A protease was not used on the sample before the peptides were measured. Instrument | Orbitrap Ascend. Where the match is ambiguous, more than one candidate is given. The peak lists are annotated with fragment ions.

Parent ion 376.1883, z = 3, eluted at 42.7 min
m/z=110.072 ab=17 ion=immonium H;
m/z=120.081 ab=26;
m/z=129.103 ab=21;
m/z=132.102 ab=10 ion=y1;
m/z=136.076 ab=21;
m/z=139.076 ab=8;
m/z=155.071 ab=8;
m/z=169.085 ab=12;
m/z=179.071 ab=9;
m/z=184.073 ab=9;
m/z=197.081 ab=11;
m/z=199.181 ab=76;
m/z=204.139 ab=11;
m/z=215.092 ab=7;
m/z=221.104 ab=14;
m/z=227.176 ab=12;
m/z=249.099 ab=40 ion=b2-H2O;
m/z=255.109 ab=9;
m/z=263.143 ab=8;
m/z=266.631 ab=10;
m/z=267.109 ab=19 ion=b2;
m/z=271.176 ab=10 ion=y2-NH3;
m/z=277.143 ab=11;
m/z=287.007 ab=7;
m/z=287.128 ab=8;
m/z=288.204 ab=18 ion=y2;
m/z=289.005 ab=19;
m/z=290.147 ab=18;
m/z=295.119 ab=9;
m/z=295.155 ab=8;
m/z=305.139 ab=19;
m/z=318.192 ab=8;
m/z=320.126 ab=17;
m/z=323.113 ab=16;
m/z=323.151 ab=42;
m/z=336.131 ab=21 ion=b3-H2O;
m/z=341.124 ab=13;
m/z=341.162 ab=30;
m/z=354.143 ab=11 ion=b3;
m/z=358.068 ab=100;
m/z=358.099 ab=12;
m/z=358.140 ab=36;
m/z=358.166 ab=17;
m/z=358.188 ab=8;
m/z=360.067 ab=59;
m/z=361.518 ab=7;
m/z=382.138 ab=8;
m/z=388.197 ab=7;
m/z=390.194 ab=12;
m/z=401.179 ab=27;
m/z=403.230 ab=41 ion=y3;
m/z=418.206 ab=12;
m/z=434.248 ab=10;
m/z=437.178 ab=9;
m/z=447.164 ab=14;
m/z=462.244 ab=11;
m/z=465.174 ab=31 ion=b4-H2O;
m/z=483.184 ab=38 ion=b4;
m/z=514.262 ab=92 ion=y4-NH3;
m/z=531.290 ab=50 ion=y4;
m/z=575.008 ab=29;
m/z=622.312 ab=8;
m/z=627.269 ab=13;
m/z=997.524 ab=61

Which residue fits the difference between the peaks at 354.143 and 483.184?
Taking the difference yields 129.041, in agreement with glutamate (E), residue mass 129.043.

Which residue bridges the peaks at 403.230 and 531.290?
The observed gap, 128.060, agrees with the residue mass of glutamine (Q), 128.059.

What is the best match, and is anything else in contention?
EHSELQDRL [very strong]